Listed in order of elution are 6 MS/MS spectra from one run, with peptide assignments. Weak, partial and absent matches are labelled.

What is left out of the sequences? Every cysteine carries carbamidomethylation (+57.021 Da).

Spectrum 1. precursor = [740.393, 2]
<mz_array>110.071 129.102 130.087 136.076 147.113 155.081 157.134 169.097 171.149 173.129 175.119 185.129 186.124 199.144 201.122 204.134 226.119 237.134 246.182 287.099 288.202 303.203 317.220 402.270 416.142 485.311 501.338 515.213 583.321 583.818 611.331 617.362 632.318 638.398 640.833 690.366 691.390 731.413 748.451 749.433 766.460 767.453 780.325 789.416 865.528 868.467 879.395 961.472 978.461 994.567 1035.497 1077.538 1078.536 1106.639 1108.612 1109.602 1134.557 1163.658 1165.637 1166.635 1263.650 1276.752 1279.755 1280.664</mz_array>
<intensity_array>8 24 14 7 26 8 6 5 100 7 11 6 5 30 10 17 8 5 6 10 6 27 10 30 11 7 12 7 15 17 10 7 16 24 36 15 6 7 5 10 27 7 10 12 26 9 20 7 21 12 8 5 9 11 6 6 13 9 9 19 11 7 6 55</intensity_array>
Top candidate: VVDGNEVQHVVGVK with an M+1 precursor, good
Formula: C64H107N19O21
Bond coverage: 13 of 13
Labelled peaks: y_1+ (147.113), y_2+ (246.182), y_3+ (303.203), y_4+ (402.270), y_5+ (501.338), y_6+ (638.398), y_7+ (766.460), y_8+ (865.528), y_9+ (994.567), y_10+ (1108.612), y_11+ (1165.637), y_11++ (583.321), y_12+ (1280.664), y_12++ (640.833), y_13++ (690.366), b_2+ (199.144), b_9+ (978.461), b_10+ (1077.538), y_1-H2O+ (129.102), y_1-NH3+ (130.087), y_7-NH3+ (749.433), y_12-NH3+ (1263.650), y_12-NH3++ (632.318), a_2+ (171.149), internal HV (237.134), internal DGN (287.099), internal DGNE (416.142), H immonium (110.071), y_11++ 13C (583.818), b_10+ 13C (1078.536), y_11+ 13C (1166.635)

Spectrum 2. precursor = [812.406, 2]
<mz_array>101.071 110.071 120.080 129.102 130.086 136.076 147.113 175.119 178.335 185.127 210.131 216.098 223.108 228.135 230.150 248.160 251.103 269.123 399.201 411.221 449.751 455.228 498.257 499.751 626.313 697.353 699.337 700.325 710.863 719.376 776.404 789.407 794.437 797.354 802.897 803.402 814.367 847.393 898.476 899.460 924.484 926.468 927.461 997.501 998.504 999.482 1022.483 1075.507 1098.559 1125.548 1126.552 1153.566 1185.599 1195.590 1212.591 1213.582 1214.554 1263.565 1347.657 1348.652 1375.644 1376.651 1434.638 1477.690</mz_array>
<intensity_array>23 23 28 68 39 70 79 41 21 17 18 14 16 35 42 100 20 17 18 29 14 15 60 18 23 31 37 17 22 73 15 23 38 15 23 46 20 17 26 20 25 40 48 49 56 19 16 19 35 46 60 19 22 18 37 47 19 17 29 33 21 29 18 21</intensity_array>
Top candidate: AN(+0.98)ERIDNIAQSYTK, good
Formula: C68H110N20O26
Bond coverage: 9 of 13
Labelled peaks: y_1+ (147.113), y_2+ (248.160), y_3+ (411.221), y_4+ (498.257), y_5+ (626.313), y_6+ (697.353), y_8+ (924.484), y_12++ (719.376), b_6+ (700.325), b_7+ (814.367), b_8+ (927.461), b_9+ (998.504), b_9++ (499.751), b_10+ (1126.552), b_11+ (1213.582), b_12+ (1376.651), b_13+ (1477.690), y_1-H2O+ (129.102), y_1-NH3+ (130.086), y_2-H2O+ (230.150), y_9-NH3+ (1022.483), y_12-NH3++ (710.863), b_7-NH3+ (797.354), b_8-H2O++ (455.228), b_11-H2O+ (1195.590), a_8+ (899.460), a_10+ (1098.559), a_12+ (1348.652), p-H2O++ (803.402), internal IA (185.127), internal QS (216.098), internal SY-CO (223.108), internal NI (228.135), internal SY (251.103), Q immonium (101.071), Y immonium (136.076)

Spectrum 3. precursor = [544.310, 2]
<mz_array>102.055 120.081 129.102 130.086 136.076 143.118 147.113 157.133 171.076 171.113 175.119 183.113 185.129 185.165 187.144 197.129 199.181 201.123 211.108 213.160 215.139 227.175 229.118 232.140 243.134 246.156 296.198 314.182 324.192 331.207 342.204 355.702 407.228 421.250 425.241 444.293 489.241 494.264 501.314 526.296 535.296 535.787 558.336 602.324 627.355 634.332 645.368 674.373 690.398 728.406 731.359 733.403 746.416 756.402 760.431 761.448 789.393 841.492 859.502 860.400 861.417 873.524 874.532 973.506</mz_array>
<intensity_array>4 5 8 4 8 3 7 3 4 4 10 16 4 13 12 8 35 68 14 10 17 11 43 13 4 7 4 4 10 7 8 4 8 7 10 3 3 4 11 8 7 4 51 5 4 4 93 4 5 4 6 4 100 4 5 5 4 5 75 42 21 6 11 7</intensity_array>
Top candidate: EVLTSGGLVGR, firm
Formula: C46H82N14O16
Bond coverage: 9 of 10
Labelled peaks: y_1+ (175.119), y_2+ (232.140), y_3+ (331.207), y_4+ (444.293), y_5+ (501.314), y_6+ (558.336), y_7+ (645.368), y_8+ (746.416), y_9+ (859.502), b_2+ (229.118), b_3+ (342.204), y_3-NH3+ (314.182), y_7-H2O+ (627.355), y_8-H2O+ (728.406), y_9-H2O+ (841.492), y_9-H2O++ (421.250), b_2-H2O+ (211.108), b_3-H2O+ (324.192), b_4-H2O+ (425.241), a_1+ (102.055), a_2+ (201.123), internal GL-CO (143.118), internal GL (171.113), internal VL-CO (185.165), internal LT-CO (187.144), internal LT-H2O (197.129), internal VL (213.160), internal LT (215.139)

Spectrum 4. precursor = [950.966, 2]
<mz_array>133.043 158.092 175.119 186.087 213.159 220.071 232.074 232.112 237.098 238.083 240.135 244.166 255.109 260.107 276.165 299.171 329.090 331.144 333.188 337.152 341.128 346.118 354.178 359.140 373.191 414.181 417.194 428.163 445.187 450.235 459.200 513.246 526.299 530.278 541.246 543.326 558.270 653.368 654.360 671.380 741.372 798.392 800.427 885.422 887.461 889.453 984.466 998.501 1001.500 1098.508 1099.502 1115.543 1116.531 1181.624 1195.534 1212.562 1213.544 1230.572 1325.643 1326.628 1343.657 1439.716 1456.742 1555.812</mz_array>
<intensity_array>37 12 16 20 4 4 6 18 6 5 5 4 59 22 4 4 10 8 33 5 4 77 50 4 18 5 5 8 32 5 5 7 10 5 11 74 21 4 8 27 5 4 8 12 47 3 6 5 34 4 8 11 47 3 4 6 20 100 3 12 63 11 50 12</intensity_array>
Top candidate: NACVLLNN(+0.98)NSEQPIGTR, good
Formula: C77H129N25O29S
Bond coverage: 14 of 16
Labelled peaks: y_1+ (175.119), y_2+ (276.165), y_3+ (333.188), y_5+ (543.326), y_6+ (671.380), y_7+ (800.427), y_8+ (887.461), y_9+ (1001.500), y_10+ (1116.531), y_11+ (1230.572), y_12+ (1343.657), y_13+ (1456.742), y_14+ (1555.812), b_2+ (186.087), b_3+ (346.118), b_4+ (445.187), b_5+ (558.270), y_5-NH3+ (526.299), y_6-H2O+ (653.368), y_6-NH3+ (654.360), y_9-NH3+ (984.466), y_10-NH3+ (1099.502), y_11-H2O+ (1212.562), y_11-NH3+ (1213.544), y_12-H2O+ (1325.643), y_12-NH3+ (1326.628), y_13-NH3+ (1439.716), y_16-NH3++ (885.422), b_3-NH3+ (329.090), b_4-NH3+ (428.163), b_5-NH3+ (541.246), a_2+ (158.092), a_4+ (417.194), a_5+ (530.278), internal VL (213.159), internal AC (232.074), internal CV-CO (232.112), internal CV (260.107), internal ACV (331.144), internal CVL (373.191), C(cam) immonium (133.043)

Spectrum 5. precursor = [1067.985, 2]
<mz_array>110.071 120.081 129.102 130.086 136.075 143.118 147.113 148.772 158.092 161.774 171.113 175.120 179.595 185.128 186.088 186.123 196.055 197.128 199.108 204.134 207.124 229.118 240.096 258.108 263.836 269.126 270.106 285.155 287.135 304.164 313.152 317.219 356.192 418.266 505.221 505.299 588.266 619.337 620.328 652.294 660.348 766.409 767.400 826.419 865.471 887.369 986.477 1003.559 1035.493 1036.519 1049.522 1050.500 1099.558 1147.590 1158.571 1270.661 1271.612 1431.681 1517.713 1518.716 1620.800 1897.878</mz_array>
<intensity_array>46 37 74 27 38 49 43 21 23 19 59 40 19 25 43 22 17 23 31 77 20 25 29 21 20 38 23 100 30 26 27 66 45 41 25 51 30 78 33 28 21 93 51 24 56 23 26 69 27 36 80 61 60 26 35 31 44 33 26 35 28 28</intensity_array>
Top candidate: AVNATCSCGNSFVFNSTLGK with an M+1 precursor, fair; AVNATCSCGN(+0.98)SFVFNSTLGK, speculative
Either deamidation, or the instrument picked a heavier isotope.
Labelled peaks for the leading candidate: y_1+ (147.113), y_2+ (204.134), y_3+ (317.219), y_4+ (418.266), y_5+ (505.299), y_6+ (619.337), y_7+ (766.409), y_8+ (865.471), y_14+ (1517.713), b_2+ (171.113), b_3+ (285.155), b_4+ (356.192), y_1-H2O+ (129.102), y_1-NH3+ (130.086), y_2-H2O+ (186.123), a_2+ (143.118), internal NAT-H2O (269.126), internal NAT (287.135), F immonium (120.081), y_14+ 13C (1518.716)

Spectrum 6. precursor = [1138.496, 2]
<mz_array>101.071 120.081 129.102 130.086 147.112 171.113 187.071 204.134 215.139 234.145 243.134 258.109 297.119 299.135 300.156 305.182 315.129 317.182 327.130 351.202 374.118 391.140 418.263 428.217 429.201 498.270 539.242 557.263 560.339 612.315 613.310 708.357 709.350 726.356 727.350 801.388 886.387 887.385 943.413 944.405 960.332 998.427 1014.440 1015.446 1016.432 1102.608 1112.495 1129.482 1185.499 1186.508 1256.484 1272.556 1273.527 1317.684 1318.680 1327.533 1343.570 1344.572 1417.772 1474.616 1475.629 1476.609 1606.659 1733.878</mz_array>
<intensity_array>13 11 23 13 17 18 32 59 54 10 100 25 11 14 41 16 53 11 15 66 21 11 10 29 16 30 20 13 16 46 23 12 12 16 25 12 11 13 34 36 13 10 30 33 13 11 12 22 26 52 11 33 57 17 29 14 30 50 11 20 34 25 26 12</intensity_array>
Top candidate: LEIGEQMMASGNAGCN(+0.98)NFFGK, fair; LEIGEQMMASGNAGCNN(+0.98)FFGK, speculative
Too few site-determining ions to place the modification firmly.
Labelled peaks for the leading candidate: y_1+ (147.112), y_2+ (204.134), y_3+ (351.202), y_4+ (498.270), y_5+ (612.315), y_6+ (727.350), y_7+ (887.385), y_8+ (944.405), y_9+ (1015.446), y_10+ (1129.482), y_11+ (1186.508), y_12+ (1273.527), y_13+ (1344.572), y_14+ (1475.629), y_15+ (1606.659), b_2+ (243.134), b_7+ (801.388), y_1-H2O+ (129.102), y_1-NH3+ (130.086), y_9-NH3+ (998.427), y_12-NH3+ (1256.484), y_13-NH3+ (1327.533), a_2+ (215.139), internal IG (171.113), internal GE (187.071), internal EQ (258.109), internal GEQ-H2O (297.119), internal EIG (300.156), internal GEQ (315.129), internal IGEQ (428.217), internal EIGE (429.201), Q immonium (101.071), F immonium (120.081)

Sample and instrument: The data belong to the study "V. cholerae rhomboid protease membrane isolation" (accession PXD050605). The sample is from Vibrio cholerae O1 biovar El Tor str. N16961. Sample conditions: strain: N16961; material: membrane fraction; fraction: gel band 10. Cleaved with trypsin. Spectra were acquired on Orbitrap Fusion Lumos.